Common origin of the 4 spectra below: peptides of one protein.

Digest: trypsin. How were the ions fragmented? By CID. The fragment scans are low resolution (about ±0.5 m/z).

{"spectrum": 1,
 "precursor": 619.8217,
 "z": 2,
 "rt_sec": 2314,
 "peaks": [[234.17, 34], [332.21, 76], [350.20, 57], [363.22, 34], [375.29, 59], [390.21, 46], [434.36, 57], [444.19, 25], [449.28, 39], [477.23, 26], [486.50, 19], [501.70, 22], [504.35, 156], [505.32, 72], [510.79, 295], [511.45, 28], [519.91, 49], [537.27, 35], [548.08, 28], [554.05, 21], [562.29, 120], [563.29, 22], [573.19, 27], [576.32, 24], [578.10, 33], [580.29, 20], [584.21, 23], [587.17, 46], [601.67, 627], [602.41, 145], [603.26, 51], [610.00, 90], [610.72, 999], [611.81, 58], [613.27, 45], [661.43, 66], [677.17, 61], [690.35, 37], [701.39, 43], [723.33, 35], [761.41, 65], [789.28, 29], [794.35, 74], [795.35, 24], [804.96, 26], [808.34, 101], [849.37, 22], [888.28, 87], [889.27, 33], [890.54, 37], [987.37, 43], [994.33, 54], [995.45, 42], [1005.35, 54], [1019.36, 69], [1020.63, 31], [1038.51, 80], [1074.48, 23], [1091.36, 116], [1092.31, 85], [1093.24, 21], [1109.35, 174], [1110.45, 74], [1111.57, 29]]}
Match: LSTEFVQAESK - 90%
What each peak is:
y2: 234.17
y3: 363.22
y4: 434.36
y9-H2O^2: 510.79
y5: 562.29
prec-H2O^2: 610.72
y6: 661.43
y7: 808.34
b9: 1005.35
y9: 1038.51
b10-H2O: 1074.48

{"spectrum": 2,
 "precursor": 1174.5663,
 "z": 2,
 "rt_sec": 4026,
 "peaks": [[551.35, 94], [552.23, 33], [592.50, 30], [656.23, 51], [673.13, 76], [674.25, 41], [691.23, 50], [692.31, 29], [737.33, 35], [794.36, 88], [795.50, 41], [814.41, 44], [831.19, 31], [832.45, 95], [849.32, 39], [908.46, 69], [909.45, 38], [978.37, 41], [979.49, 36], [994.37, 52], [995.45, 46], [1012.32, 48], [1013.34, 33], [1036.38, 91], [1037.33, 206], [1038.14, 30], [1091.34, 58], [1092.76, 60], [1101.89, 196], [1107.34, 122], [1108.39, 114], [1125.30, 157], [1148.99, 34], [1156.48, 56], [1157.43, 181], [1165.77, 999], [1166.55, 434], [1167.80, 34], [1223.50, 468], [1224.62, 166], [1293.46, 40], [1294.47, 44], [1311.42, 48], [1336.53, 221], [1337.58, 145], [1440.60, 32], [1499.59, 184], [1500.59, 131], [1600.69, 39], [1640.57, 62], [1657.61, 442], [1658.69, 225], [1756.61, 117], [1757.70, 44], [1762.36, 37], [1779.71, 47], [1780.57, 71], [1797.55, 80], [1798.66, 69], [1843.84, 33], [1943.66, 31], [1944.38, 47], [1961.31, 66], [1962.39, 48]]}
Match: LYNNSVGTYLGEENGWYQIK - 99%
What each peak is:
y4: 551.35
y4 iso1: 552.23
b6-H2O: 673.13
b6: 691.23
b6 iso1: 692.31
y5: 737.33
y6: 794.36
y6 iso1: 795.50
b8-H2O: 831.19
b8-NH3: 832.45
b8: 849.32
y7: 908.46
y7 iso1: 909.45
b9-H2O: 994.37
b9: 1012.32
b9 iso1: 1013.34
y18^2: 1036.38
y8: 1037.33
y8 iso1: 1038.14
b10-H2O: 1107.34
b10: 1125.30
prec-H2O^2: 1165.77
y10: 1223.50
y10 iso1: 1224.62
b12-H2O: 1293.46
b12-NH3: 1294.47
b12: 1311.42
y11: 1336.53
y11 iso1: 1337.58
b13: 1440.60
y12: 1499.59
y12 iso1: 1500.59
y13: 1600.69
y14-NH3: 1640.57
y14: 1657.61
y14 iso1: 1658.69
y15: 1756.61
y15 iso1: 1757.70
b16-H2O: 1779.71
b16-NH3: 1780.57
b16: 1797.55
b16 iso1: 1798.66
y16: 1843.84
b17-NH3: 1943.66

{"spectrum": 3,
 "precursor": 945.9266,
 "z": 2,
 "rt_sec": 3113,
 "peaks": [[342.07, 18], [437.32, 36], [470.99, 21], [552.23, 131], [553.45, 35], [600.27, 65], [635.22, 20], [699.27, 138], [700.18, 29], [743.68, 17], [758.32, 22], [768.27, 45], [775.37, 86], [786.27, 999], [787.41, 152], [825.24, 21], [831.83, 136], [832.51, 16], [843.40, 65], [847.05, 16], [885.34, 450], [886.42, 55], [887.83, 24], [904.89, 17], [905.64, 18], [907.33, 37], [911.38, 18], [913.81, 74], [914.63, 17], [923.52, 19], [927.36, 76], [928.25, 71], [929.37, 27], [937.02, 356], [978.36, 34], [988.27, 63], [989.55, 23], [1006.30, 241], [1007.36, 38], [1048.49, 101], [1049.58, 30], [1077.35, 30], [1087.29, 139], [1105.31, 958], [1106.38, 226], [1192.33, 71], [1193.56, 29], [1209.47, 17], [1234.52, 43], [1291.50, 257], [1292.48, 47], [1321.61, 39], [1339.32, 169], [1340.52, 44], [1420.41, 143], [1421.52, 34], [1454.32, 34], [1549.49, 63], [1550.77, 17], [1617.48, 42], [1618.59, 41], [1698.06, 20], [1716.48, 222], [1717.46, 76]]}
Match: VEIEEGEGYVSM[+15.9949]DYVR - 99%
What each peak is:
b3: 342.07
y3: 437.32
b4: 470.99
y4: 552.23
b5: 600.27
y5: 699.27
y5 iso1: 700.18
a7: 758.32
y13^2: 775.37
y6 or b7: 786.27
b8-H2O: 825.24
y14^2: 831.83
b8: 843.40
y7: 885.34
y7 iso1: 886.42
prec-H2O^2: 937.02
a9: 978.36
b9-H2O: 988.27
b9: 1006.30
b9 iso1: 1007.36
y8: 1048.49
y8 iso1: 1049.58
a10: 1077.35
b10-H2O or y9-H2O: 1087.29
y9: 1105.31
y9 iso1: 1106.38
b11: 1192.33
y10: 1234.52
y11: 1291.50
y11 iso1: 1292.48
b12-H2O: 1321.61
b12: 1339.32
y12: 1420.41
y12 iso1: 1421.52
y13: 1549.49
b14: 1617.48
b14 iso1: 1618.59
b15: 1716.48
b15 iso1: 1717.46

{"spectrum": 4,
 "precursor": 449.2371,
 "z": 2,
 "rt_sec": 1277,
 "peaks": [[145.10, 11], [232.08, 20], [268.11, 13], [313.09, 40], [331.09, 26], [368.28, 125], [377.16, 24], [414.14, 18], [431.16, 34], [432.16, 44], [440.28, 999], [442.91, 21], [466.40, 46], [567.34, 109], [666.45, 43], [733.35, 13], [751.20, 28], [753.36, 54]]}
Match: SGSVTGYVK - 99%
What each peak is:
b2: 145.10
b3: 232.08
b4-H2O: 313.09
b4: 331.09
y7-H2O^2: 368.28
y7^2: 377.16
b5-H2O: 414.14
b5: 432.16
prec-H2O^2: 440.28
y4: 466.40
y5: 567.34
y6: 666.45
b8-H2O: 733.35
y7: 753.36

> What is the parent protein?
Cell wall-associated hydrolase, NlpC family (SAMN02745229_03525, A0A1M6DH98, Butyrivibrio fibrisolvens).

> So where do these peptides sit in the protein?
LYNNSVGTYLGEENGWYQIK (152-171), SGSVTGYVK (172-180), VEIEEGEGYVSMDYVR (243-258), LSTEFVQAESK (259-269).

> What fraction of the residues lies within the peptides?
The sequence coverage is 56 of 428 residues, equal to 13%.